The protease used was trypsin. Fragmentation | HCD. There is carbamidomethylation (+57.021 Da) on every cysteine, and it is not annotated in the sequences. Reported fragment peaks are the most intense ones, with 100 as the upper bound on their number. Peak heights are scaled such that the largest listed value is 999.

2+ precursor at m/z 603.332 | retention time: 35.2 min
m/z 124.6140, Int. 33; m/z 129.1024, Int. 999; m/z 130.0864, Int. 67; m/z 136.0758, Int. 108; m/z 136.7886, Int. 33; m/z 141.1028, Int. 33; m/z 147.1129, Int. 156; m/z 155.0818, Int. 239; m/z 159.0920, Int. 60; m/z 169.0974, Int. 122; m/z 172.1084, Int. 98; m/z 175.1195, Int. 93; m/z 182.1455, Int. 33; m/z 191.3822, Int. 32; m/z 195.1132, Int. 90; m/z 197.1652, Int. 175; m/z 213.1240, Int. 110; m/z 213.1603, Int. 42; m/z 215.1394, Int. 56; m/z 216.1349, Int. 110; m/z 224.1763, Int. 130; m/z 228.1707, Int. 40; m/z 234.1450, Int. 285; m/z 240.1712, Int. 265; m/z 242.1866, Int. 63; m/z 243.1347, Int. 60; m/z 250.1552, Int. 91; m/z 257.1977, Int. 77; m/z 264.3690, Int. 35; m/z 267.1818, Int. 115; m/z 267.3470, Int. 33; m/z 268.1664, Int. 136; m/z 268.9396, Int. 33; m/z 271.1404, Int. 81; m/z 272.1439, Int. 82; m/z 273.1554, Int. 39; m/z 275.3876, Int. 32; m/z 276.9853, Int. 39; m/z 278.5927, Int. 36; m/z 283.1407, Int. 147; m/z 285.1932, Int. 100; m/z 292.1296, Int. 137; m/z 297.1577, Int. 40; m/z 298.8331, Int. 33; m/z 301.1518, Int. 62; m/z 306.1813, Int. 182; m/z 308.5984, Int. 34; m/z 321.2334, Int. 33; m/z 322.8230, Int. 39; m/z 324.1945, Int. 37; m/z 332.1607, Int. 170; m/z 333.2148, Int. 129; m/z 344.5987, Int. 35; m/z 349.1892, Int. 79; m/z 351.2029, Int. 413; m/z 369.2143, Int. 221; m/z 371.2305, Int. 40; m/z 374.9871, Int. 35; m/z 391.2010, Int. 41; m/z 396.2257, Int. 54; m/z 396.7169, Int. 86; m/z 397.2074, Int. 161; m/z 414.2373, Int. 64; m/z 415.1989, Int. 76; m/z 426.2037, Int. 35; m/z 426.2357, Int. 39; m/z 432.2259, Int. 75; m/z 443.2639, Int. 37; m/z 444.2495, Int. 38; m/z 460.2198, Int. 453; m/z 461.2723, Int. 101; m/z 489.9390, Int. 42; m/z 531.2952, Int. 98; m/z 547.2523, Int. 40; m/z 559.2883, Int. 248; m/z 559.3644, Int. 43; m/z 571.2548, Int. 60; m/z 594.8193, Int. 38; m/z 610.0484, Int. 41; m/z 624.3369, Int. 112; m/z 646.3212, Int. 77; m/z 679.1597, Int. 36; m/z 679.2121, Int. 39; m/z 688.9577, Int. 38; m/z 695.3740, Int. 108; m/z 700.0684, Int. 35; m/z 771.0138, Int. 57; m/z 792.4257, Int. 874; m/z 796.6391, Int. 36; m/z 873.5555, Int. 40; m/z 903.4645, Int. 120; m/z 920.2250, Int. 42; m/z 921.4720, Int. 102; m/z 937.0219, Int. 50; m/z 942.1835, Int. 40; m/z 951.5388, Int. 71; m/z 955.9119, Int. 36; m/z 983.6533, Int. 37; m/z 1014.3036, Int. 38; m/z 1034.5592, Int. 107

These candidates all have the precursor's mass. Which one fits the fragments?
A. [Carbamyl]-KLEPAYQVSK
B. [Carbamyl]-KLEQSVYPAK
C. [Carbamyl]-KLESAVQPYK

Option A: [Carbamyl]-KLEPAYQVSK. Matched b and y ions per candidate: 13 for A, 8 for B and 8 for C.

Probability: 99%
Peak assignments: 129.1024 y1-H2O; 130.0864 y1-NH3; 136.0758 imm Y; 147.1129 y1; 172.1084 b1; 216.1349 y2-H2O; 234.1450 y2; 257.1977 a2; 267.1818 b2-H2O; 268.1664 b2-NH3; 285.1932 b2; 332.1607 int(PAY); 333.2148 y3; 391.2010 int(YQV); 396.2257 b3-H2O; 396.7169 y7 2+; 397.2074 b3-NH3; 414.2373 b3; 443.2639 y4-H2O; 444.2495 y4-NH3; 460.2198 int(PAYQ); 461.2723 y4; 559.2883 int(PAYQV); 594.8193 prec-NH3 2+; 624.3369 y5; 646.3212 int(PAYQVS); 695.3740 y6; 792.4257 y7; 903.4645 y8-H2O; 921.4720 y8; 1034.5592 y9